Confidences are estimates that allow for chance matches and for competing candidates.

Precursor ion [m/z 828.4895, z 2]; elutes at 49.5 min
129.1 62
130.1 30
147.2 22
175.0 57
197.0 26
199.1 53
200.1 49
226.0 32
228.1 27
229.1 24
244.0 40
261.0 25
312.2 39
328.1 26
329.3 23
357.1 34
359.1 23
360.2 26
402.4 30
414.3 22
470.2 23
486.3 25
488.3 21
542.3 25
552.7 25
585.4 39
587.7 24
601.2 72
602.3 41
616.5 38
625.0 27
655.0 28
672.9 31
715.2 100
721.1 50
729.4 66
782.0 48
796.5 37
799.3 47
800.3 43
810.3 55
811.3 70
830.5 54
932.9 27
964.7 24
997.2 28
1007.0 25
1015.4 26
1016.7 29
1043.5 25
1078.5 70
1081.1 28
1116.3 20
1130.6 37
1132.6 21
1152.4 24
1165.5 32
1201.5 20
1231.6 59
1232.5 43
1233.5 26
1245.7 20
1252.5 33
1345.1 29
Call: VVLITSGGTKVPLESR (prob. 99%)
Monoisotopic mass: 1654.9618 Da; Error: +1.6 ppm; Intensity explained: 24%; Bonds covered: 7 of 15; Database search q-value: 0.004; Neutral mass: 1654.964 Da
Annotation:
175.0 → y1
601.2 → y5
1043.5 → y10
1130.6 → y11
1231.6 → y12
616.5 → y12(2+)
672.9 → y13(2+)
729.4 → y14(2+)
199.1 → b2
312.2 → b3
585.4 → a6
1232.5 → y12 isotope

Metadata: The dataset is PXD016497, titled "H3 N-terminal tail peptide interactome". Taxonomy: Xenopus laevis. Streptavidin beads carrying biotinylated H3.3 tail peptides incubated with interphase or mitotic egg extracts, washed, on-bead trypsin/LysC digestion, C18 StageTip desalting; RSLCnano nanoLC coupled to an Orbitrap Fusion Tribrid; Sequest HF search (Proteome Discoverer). Sample conditions: material: egg extract; extract: biotinylated H3.3 N-terminal tail peptide pull-down, streptavidin beads. For digestion, trypsin was used. Spectra were acquired by HCD fragmentation. Fragments were measured at unit resolution, so match them within 0.5 m/z.